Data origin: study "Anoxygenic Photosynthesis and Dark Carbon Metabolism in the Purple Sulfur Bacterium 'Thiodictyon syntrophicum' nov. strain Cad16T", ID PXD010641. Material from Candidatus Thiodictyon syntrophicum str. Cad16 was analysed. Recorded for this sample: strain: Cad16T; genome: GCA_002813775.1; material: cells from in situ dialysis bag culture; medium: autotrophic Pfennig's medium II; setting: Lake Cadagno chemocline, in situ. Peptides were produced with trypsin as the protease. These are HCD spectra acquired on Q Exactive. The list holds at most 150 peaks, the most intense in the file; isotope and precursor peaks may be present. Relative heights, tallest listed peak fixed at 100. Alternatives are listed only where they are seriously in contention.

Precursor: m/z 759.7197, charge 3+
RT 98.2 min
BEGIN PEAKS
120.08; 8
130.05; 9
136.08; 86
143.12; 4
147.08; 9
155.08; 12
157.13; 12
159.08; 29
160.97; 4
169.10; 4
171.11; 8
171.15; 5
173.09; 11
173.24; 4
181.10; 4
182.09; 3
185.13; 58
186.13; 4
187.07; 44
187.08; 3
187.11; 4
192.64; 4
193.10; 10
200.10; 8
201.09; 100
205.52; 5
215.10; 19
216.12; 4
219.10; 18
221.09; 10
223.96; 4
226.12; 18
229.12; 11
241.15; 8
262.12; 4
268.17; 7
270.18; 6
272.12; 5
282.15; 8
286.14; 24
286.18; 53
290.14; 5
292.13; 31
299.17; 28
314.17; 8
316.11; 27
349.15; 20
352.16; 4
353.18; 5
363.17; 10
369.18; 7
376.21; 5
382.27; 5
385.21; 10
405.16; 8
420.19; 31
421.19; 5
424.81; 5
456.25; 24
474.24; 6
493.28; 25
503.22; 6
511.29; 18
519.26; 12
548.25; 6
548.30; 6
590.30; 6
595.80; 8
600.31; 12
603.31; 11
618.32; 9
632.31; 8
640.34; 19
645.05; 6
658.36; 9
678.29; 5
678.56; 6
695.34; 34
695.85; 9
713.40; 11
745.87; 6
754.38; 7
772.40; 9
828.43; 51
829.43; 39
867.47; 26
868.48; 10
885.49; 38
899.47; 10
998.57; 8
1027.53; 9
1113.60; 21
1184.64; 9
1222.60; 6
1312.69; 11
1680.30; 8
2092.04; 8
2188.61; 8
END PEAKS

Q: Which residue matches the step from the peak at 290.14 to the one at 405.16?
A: Here the gap is 115.02, a match for aspartate (D) with its residue mass of 115.03.

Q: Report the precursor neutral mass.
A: 2276.137 Da, the result of (m/z minus 1.00728) times 3.

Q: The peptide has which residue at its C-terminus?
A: Residue: alanine (A).

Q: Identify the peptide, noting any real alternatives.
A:
1. LATPGAFGGLLDAAGYQAVVDAEA	very high, 99%

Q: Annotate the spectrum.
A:
120.08 F immonium
136.08 Y immonium
143.12 internal GL-28
155.08 internal PG
157.13 a(2)
159.08 internal DA-28
171.11 internal GL
173.09 internal AT
185.13 b(2)
186.13 b(2) isotope
187.07 internal DA
187.11 internal VD-28
193.10 internal GY-28
200.10 internal QA
201.09 y(2)-18
215.10 internal VD
219.10 y(2)
221.09 internal GY
226.12 internal PGA
229.12 internal LD
262.12 internal FGG
268.17 b(3)-18
270.18 internal AVV
272.12 y(3)-18
286.14 internal VDA
286.18 b(3)
290.14 y(3)
292.13 internal YQ
299.17 internal QAV
314.17 internal VVD
316.11 internal DAE
349.15 internal GYQ
363.17 internal YQA
385.21 internal AVVD
405.16 y(4)
420.19 internal AGYQ
421.19 internal AGYQ isotope
493.28 b(6)-18
511.29 b(6)
640.34 b(7)-18
658.36 b(7)
754.38 b(9)-18
772.40 b(9)
867.47 b(10)-18
868.48 b(10)-18 isotope
885.49 b(10)
998.57 b(11)
1113.60 b(12)
1184.64 b(13)
1312.69 b(15)

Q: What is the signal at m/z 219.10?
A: At m/z 219.10: y(2), corresponding to the last 2 residues (EA), charge 1+.